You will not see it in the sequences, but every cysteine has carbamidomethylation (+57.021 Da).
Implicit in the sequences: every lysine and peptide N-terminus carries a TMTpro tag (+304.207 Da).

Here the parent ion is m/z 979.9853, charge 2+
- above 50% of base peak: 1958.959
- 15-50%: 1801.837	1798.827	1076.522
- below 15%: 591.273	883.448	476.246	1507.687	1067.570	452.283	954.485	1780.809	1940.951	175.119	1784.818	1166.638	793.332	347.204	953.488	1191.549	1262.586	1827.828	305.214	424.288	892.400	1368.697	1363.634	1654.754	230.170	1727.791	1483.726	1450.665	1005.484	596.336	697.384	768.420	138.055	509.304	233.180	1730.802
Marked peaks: y1 +R 175.119; y3 +AT 347.204; y4 +E 476.246; y5 +D 591.273; y7 +SD 793.332; y8 +V 892.400; y9 +L 1005.484; y10 +A 1076.522; y11 +D 1191.549; y12 +A 1262.586; y13 +T 1363.634; y14 +S 1450.665; y15 +G 1507.687; b1 +F 452.283; b2 +G 509.304; b3 +S 596.336; b4 +T 697.384; b5 +A 768.420; b6 +D 883.448; b7 +A 954.485; b8 +L 1067.570; b9 +V 1166.638; b11 +SD 1368.697; b12 +D 1483.726; a1 424.288; prec 1958.959; tag ion 305.214
Leading candidate: FGSTADALVSDDEATR (confidence 0.99)
PTMs: only the fixed ones
Monoisotopic mass: 1957.9554 Da
Precursor mass error: +0.4 ppm
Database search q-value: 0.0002
Precursor neutral mass: 1957.956 Da

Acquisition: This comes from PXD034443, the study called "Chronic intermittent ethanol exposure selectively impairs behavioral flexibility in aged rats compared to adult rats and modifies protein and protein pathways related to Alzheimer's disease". Organism of origin: Rattus norvegicus. Conditions of this sample: material: hippocampus; time: aged (70 weeks old at start); tmt mix: ethanol gavage and water gavage rats; fraction: 16. The digesting enzyme was trypsin. For these measurements the instrument was Q Exactive HF.